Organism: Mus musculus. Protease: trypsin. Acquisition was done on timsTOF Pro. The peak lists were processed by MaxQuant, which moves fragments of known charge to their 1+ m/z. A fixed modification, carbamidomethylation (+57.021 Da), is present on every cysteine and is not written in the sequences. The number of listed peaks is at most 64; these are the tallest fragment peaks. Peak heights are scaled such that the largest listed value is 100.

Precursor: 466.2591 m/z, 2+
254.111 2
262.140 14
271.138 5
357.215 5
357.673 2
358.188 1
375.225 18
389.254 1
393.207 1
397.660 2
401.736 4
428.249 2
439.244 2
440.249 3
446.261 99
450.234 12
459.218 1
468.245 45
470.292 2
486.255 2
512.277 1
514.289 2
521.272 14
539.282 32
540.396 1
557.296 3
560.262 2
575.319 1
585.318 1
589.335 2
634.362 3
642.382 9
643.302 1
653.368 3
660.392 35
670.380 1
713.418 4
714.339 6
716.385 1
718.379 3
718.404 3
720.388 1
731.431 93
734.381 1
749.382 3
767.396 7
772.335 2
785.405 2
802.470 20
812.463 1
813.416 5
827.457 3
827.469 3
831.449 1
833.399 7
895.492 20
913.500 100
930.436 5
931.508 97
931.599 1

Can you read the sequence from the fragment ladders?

With a charge of 2+, the precursor at m/z 466.2591 amounts to 930.504 Da as a neutral molecule.

y fragments, read from the C-terminus, starting with one water and one proton (19.018):
y2 262.140: +243.122 = a gap, perhaps D + K, or R + S
y3 375.225: +113.085 = L/I
y4 446.261: +71.036 = A
y? 660.392: +214.131 = a gap, perhaps L/I + T
y? 731.431: +71.039 = A
y? 802.470: +71.039 = A
From the final y ion to the full peptide (MH+): 129.04 = E

b series from the N-terminal end, starting value H+ (1.007):
b? 486.255: +485.248 = an unread stretch
b? 557.296: +71.041 = A
b? 670.380: +113.084 = L/I
b? 785.405: +115.025 = D
MH+ - H2O - last b ion: 128.10 = K

Partial sequence: EAA(214.131 Da)ALDK. Leu and Ile weigh the same, so both are written L.

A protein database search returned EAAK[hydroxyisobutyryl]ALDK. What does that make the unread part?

214.131: K[hydroxyisobutyryl], 214.132 by calculation
The whole peptide comes to 930.502 Da, against 930.504 measured.

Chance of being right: 0.90
Annotation:
- b3-H2O+, 254.111
- y2+, 262.140
- y3-H2O+, 357.215
- y3+, 375.225
- b7++, 393.207
- y7++, 401.736
- y4-H2O+, 428.249
- y4+, 446.261
- b4-H2O+, 468.245
- b4+, 486.255
- int(K[hydroxyisobutyryl]ALD), 514.289
- b5-H2O+, 539.282
- b5+, 557.296
- y5-H2O+, 642.382
- y5+, 660.392
- b6+, 670.380
- y6-H2O+, 713.418
- y6+, 731.431
- b7-H2O+, 767.396
- b7+, 785.405
- y7+, 802.470
- p+, 931.508